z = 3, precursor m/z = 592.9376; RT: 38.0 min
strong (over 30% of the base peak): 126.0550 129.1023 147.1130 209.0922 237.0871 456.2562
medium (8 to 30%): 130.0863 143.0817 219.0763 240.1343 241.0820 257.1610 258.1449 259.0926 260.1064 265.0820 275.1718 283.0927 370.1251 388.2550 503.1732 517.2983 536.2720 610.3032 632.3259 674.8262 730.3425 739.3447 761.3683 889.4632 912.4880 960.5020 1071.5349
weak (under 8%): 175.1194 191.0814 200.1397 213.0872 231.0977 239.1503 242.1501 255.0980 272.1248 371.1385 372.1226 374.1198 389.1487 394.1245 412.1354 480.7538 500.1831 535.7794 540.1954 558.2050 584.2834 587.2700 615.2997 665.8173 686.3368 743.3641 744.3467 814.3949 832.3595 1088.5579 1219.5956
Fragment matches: 129.1023 (y1-H2O) | 130.0863 (y1-NH3) | 143.0817 (a1) | 147.1130 (y1) | 200.1397 (internal AK) | 231.0977 (internal EE-CO) | 241.0820 (internal EE-H2O) | 242.1501 (internal LQ) | 257.1610 (y2-H2O) | 258.1449 (y2-NH3) | 259.0926 (internal EE) | 260.1064 (internal MQ) | 272.1248 (a2) | 275.1718 (y2) | 283.0927 (b2-NH3) | 371.1385 (internal EMQ-H2O) | 374.1198 (internal EDE) | 388.2550 (y3) | 389.1487 (internal EMQ) | 412.1354 (b3-NH3) | 480.7538 (y8++) | 517.2983 (y4) | 535.7794 (y9-H2O++) | 536.2720 (y9-NH3++) | 540.1954 (b4-H2O) | 558.2050 (b4) | 610.3032 (y10++) | 615.2997 (y5-NH3) | 632.3259 (y5) | 665.8173 (y11-H2O++) | 674.8262 (y11++) | 730.3425 (y12-H2O++) | 739.3447 (y12++) | 743.3641 (y6-H2O) | 744.3467 (y6-NH3) | 761.3683 (y6) | 889.4632 (y7) | 960.5020 (y8) | 1071.5349 (y9-NH3) | 1088.5579 (y9) | 1219.5956 (y10)
Proposed peptide: (ac)-QEEEMQAKEDELQK (confident)
Elemental formula: C72H117N19O31S; Monoisotopic mass: 1775.7884 Da; Error: +1.5 ppm; Cleavages seen: 12 of 13; Protein match: Myosin-11 (MYH11, P35749); Residues whose order the peaks leave open: Q1-E2

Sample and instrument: The specimen is from Homo sapiens. Conditions of this sample: clinical group: histologically normal; time: adult; material: rectum; extract: SDS-PAGE gel protein fractionation; method: gel fractionation, LTQ Orbitrap Elite; fraction: 06. Proteins were digested with trypsin. Ions fragmented via HCD.